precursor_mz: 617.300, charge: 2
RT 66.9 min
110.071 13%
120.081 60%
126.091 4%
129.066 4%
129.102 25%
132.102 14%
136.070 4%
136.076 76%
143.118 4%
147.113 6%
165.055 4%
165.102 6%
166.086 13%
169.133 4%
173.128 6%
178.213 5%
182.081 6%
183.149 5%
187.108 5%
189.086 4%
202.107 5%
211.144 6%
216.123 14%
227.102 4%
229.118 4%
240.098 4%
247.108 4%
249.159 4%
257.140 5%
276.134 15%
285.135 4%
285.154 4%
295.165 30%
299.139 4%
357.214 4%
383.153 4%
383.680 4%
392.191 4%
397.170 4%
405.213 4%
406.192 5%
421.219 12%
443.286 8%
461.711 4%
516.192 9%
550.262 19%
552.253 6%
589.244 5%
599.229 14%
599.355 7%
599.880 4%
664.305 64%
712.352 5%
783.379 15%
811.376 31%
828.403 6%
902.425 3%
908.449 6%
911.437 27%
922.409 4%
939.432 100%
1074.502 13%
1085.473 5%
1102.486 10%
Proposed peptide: RTYENFQYL
Assignment confidence: 0.99
Formula: C57H80N14O17; Theoretical neutral mass: 1232.5826 Da; Bonds covered: 6 of 8; From protein: C-type lectin domain family 10 member A (CLEC10A, Q8IUN9); Position in protein: 3-11; Neutral mass: 1232.585 Da; Residues the ladder does not order: R1-Y3
Fragment annotation:
b7	939.432
Imm-Y	136.076
b5	664.305
Imm-F	120.081
b6	811.376
y2	295.165
a7	911.437
b4	550.262
a6	783.379
FQ internal	276.134
y1	132.102
a8	1074.502
b3	421.219
b8	1102.486
b8-NH3	1085.473
b6++	406.192
b7-NH3	922.409
y3-H2O	405.213
b7-NH3++	461.711

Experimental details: The material is from Homo sapiens. Sample details: extract: HLA-I bound peptides (immunoprecipitation). These are peptides measured without any protease digest. The spectra come from Orbitrap Fusion Lumos, and fragmentation was by HCD.